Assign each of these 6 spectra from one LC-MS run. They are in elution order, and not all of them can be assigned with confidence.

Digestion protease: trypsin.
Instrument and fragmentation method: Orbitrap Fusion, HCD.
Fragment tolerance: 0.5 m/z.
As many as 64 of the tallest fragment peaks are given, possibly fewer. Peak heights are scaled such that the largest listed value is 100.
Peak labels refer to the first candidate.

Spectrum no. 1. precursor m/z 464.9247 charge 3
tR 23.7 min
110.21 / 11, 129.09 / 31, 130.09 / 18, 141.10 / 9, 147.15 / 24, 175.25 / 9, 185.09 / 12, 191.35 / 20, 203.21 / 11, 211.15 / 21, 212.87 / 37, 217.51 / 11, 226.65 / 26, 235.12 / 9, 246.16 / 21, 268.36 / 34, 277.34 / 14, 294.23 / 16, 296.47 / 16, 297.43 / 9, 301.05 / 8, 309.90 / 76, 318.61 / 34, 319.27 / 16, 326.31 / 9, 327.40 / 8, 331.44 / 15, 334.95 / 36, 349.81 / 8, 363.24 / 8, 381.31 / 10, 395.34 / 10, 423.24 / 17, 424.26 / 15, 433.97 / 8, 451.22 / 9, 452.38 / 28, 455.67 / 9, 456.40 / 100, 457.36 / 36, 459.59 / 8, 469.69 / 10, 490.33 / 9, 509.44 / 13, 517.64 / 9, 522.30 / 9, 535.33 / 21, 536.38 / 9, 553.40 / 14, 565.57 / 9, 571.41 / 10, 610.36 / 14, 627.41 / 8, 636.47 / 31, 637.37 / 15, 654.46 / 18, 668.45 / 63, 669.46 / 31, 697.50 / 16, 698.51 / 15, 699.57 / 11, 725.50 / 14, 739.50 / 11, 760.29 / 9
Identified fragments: 147.15 (y1 +K), 246.16 (y2 +V), 456.40 (y4 +PL), 571.41 (y5 +D), 668.45 (y6 +P), 334.95 (y6++), 739.50 (y7 +A), 294.23 (b2 +RH), 381.31 (b3 +S), 191.35 (b3++), 452.38 (b4 +A), 226.65 (b4++), 654.46 (b6 +TT), 725.50 (b7 +A), 535.33 (b5-H2O), 129.09 (a1 or y1-H2O), 363.24 (b7++ or b3-H2O), 553.40 (b5 or y5-H2O), 110.21 (Imm-H), 457.36 (y4 13C), 536.38 (b5-H2O 13C), 669.46 (y6 13C)
Sequence: RHSATTAPDPLVK
Match confidence: 99%
Other candidates: -
Precursor error: +0.1 ppm; Intensity explained: 47%; Order not fixed by the main ion series: R1-H2, P10-L11

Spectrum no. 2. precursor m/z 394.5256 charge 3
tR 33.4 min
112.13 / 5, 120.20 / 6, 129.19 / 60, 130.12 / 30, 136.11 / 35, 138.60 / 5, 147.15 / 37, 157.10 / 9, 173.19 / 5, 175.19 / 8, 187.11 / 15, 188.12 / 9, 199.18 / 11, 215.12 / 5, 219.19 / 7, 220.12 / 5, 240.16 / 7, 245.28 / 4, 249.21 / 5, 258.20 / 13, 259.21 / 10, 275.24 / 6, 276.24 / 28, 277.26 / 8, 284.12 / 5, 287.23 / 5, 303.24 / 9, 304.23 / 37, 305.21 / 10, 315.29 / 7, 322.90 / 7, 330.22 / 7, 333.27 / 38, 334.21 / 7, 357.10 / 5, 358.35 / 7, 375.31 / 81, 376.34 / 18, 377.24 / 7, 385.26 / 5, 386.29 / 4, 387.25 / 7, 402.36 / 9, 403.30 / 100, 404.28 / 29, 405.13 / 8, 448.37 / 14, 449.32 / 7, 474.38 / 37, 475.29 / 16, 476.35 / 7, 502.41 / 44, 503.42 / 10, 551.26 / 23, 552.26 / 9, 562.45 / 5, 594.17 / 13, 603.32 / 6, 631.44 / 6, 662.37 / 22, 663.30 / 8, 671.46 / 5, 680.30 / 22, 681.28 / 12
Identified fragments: 147.15 (y1 +K), 138.60 (y2++ +E), 333.27 (y3 +G), 448.37 (y4 +D), 551.26 (y5 +C), 680.30 (y6 +E), 304.23 (b2 +RF), 403.30 (b3 +V), 502.41 (b4 +V), 631.44 (b5 +E), 258.20 (y2-H2O), 315.29 (y3-H2O), 287.23 (b2-NH3), 385.26 (b3-H2O), 375.31 (a3), 474.38 (a4), 129.19 (a1 or y1-H2O), 276.24 (y2 or a2), 120.20 (Imm-F), 404.28 (b3 13C), 503.42 (b4 13C), 552.26 (y5 13C), 681.28 (y6 13C)
Sequence: RFVVECDGEK
Match confidence: 90%
Other candidates: -

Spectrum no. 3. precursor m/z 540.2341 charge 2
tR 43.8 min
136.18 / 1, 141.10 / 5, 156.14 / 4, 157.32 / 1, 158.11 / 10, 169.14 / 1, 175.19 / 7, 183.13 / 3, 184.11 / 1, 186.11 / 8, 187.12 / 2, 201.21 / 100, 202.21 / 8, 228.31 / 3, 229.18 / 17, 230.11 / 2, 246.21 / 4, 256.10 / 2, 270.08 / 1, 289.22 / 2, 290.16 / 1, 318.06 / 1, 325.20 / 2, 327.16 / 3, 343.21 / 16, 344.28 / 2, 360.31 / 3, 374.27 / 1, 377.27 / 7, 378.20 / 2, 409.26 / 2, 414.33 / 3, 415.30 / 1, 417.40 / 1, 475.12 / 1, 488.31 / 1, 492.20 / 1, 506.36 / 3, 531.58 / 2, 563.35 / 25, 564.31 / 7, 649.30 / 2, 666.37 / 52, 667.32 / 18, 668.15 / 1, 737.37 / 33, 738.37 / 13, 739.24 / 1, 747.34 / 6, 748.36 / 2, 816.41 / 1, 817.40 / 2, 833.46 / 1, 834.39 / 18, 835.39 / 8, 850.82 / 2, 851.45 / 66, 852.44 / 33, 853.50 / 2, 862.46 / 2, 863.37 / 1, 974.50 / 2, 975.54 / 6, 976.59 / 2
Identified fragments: 175.19 (y1 +R), 246.21 (y2 +A), 377.27 (y3 +M), 506.36 (y4 +E), 563.35 (y5 +G), 666.37 (y6 +C), 737.37 (y7 +A), 851.45 (y8 +N), 229.18 (b2 +DI), 343.21 (b3 +N), 414.33 (b4 +A), 834.39 (b8), 158.11 (y1-NH3), 228.31 (y2-H2O), 201.21 (a2), 378.20 (y3 13C), 415.30 (b4 13C), 564.31 (y5 13C), 667.32 (y6 13C), 738.37 (y7 13C), 835.39 (b8 13C), 852.44 (y8 13C)
Sequence: DINACGEMAR
Match confidence: 90%
Other candidates: -

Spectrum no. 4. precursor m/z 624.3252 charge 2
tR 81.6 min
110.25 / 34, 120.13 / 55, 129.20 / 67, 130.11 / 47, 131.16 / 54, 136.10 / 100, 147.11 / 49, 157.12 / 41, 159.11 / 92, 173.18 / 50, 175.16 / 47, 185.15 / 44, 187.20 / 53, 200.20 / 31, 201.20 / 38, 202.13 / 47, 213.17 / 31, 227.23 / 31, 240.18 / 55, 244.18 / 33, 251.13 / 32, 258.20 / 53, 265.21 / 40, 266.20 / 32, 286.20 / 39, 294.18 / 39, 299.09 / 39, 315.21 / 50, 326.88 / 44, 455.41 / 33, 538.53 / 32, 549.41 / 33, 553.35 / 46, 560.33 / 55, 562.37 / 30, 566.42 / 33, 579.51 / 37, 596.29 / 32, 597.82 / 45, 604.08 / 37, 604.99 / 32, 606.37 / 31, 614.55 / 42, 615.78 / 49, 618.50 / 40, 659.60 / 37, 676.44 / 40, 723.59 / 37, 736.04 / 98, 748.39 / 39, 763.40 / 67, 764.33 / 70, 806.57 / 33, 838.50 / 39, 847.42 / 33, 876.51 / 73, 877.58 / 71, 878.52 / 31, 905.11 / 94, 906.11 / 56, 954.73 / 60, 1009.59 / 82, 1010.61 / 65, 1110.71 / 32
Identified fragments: 175.16 (y1 +R), 560.33 (y5), 659.60 (y6 +V), 258.20 (b2 +EQ), 157.12 (y1-H2O), 240.18 (b2-H2O), 615.78 (precursor-H2O++)
Sequence: EQLMSVTGINR
Match confidence: 70%
Other candidates: -

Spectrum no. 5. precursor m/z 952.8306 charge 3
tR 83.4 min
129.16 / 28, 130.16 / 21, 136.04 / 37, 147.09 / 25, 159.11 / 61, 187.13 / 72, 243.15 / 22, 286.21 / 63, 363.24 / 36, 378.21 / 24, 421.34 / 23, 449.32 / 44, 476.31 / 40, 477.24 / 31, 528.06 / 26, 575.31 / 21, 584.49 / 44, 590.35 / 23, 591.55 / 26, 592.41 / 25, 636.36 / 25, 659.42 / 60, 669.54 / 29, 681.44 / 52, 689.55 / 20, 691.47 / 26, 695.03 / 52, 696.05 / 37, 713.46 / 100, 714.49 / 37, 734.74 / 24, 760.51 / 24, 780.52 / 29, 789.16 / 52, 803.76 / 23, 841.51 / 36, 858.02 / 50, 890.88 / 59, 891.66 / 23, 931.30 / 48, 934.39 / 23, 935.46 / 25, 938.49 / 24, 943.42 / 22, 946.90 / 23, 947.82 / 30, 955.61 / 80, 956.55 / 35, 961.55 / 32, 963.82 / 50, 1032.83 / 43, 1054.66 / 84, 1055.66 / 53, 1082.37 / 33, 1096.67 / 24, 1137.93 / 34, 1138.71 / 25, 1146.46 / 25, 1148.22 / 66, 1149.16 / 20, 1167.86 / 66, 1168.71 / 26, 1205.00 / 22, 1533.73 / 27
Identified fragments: 147.09 (y1 +K), 713.46 (y6), 841.51 (y7 +K), 955.61 (y8 +N), 1054.66 (y9 +V), 528.06 (y9++), 1167.86 (y10 +I), 584.49 (y10++), 669.54 (y12++ +GI), 734.74 (y13++ +M), 963.82 (y18++), 1096.67 (y20++ +EH), 1148.22 (y21++ +C), 1205.00 (y22++ +I), 803.76 (y22+++), 858.02 (y23+++ +Y), 890.88 (y24+++ +V), 187.13 (b2 +SV), 286.21 (b3 +V), 449.32 (b4 +Y), 1146.46 (b10), 659.42 (b12++ +NG), 695.03 (b13++ +A), 760.51 (b14++ +M), 789.16 (b15++ +G), 129.16 (y1-H2O), 938.49 (y8-NH3), 159.11 (a2), 243.15 (y2-NH3 or y4-H2O++), 421.34 (y7++ or a4), 946.90 (precursor-H2O+++), 136.04 (Imm-Y), 714.49 (y6 13C), 956.55 (y8 13C), 1055.66 (y9 13C), 1168.71 (y10 13C)
Sequence: SVVYICEHNTNGAMGIIVNKPLENLK
Match confidence: 90%
Other candidates: -

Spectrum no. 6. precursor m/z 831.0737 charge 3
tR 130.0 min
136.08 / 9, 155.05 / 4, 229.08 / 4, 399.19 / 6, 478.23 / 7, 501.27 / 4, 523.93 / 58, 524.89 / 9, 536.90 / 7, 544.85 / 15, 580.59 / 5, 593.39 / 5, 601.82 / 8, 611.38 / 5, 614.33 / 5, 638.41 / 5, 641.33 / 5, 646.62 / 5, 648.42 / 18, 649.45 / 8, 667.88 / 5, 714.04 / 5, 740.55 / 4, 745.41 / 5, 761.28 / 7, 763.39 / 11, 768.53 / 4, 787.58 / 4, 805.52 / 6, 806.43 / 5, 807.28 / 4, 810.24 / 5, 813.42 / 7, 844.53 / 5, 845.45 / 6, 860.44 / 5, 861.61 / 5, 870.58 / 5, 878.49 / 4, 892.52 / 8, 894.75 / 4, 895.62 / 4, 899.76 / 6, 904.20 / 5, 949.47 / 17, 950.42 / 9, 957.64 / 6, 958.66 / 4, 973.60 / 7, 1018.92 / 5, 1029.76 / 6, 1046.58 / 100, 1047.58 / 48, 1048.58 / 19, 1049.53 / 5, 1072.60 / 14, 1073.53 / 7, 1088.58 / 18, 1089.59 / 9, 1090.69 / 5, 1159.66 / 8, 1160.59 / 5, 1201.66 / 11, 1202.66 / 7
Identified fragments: 478.23 (y4), 648.42 (y6 +GL), 763.39 (y7 +D), 892.52 (y8 +E), 949.47 (y9 +G), 1046.58 (y10 +P), 523.93 (y10++), 1159.66 (y11 +L), 580.59 (y11++), 501.27 (b4), 614.33 (b5 +L), 860.44 (b7 +M[+15.9949]V), 973.60 (b8 +L), 1088.58 (b9 +D), 544.85 (b9++), 1201.66 (b10 +L), 745.41 (y7-H2O), 649.45 (y6 13C), 950.42 (y9 13C), 1047.58 (y10 13C), 1089.59 (b9 13C), 1160.59 (y11 13C), 1202.66 (b10 13C)
Sequence: ESFHLM[+15.9949]VLDLMLPGEDGLSICR
Match confidence: 85%
Other candidates: -